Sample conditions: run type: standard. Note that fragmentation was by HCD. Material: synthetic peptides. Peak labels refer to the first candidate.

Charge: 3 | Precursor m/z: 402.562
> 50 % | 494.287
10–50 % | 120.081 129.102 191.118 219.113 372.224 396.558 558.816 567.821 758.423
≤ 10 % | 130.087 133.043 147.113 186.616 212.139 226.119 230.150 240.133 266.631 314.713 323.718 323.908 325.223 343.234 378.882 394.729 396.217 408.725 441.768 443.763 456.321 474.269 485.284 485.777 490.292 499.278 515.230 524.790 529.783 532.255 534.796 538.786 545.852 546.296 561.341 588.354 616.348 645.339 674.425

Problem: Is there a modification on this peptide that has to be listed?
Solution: Yes. Modification entry: carbamidomethylation on C7.

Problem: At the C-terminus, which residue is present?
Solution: Lysine, symbol K.

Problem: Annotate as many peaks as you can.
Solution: 494.287 y8++, 191.118 a2, 567.821 y9++, 120.081 immonium F, 372.224 y3, 396.558 prec-H2O+++, 758.423 y6, 129.102 y1-H2O, 219.113 b2, 558.816 y9-H2O++, 443.763 y7++, 532.255 y4, 230.150 internal TK, 645.339 y5, 378.882 y9+++, 408.725 b7-H2O++, 226.119 internal PQ, 147.113 y1, 343.234 internal TKL, 485.777 y8-NH3++, 133.043 immonium C(cam), 674.425 b6, 212.139 internal TK-H2O, 456.321 internal TKLL, 485.284 y8-H2O++, 186.616 y3++, 561.341 b5, 130.087 y1-NH3, 515.230 y4-NH3, 266.631 y4++, 325.223 internal TKL-H2O

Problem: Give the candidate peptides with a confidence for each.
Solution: AFTKLLC(cam)PQK [near certain]